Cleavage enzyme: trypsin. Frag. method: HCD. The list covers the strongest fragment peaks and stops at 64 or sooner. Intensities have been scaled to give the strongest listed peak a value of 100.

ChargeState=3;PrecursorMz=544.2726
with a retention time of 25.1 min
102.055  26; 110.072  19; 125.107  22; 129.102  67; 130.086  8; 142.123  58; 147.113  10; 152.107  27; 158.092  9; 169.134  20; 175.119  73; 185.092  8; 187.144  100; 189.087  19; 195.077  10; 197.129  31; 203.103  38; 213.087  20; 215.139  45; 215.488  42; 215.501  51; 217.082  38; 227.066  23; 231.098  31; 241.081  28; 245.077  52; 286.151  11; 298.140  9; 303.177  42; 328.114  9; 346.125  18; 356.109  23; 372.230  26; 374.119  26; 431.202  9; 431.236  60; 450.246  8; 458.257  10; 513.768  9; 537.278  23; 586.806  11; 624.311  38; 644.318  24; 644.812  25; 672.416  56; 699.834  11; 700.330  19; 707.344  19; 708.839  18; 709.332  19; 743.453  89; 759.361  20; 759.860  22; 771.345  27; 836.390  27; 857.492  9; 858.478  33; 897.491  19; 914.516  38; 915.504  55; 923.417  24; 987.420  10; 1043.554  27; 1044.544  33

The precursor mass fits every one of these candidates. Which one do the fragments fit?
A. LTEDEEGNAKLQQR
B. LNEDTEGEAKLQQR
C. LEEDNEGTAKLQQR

A, namely LTEDEEGNAKLQQR. b and y ion matches: 14 for A, 7 for B and 7 for C.

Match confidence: secure
Assigned peaks: 102.06 -> immonium E, 158.09 -> y1-NH3, 175.12 -> y1, 187.14 -> a2, 197.13 -> b2-H2O, 203.10 -> int(TE-CO), 213.09 -> int(TE-H2O), 215.14 -> b2, 217.08 -> int(ED-CO), 227.07 -> int(ED-H2O), 231.10 -> int(TE), 245.08 -> int(ED), 286.15 -> y2-NH3, 303.18 -> y2, 328.11 -> int(TED-H2O), 346.13 -> int(TED), 356.11 -> int(EDE-H2O), 372.23 -> y6(2+), 374.12 -> int(EDE), 431.24 -> y3, 513.77 -> y9-NH3(2+), 586.81 -> y10(2+), 644.32 -> y11(2+), 672.42 -> y5, 699.83 -> y12-H2O(2+), 700.33 -> y12-NH3(2+), 708.84 -> y12(2+), 743.45 -> y6, 759.36 -> y13(2+), 759.86 -> y13(2+)+i, 857.49 -> y7, 897.49 -> y8-NH3, 914.52 -> y8, 1043.55 -> y9
Probably mixed in: VSEM(+15.99)SSFQR/2 at m/z 543.75, with 450.25 -> y3, 537.28 -> y4, 624.31 -> y5, 771.35 -> y6, 987.42 -> y8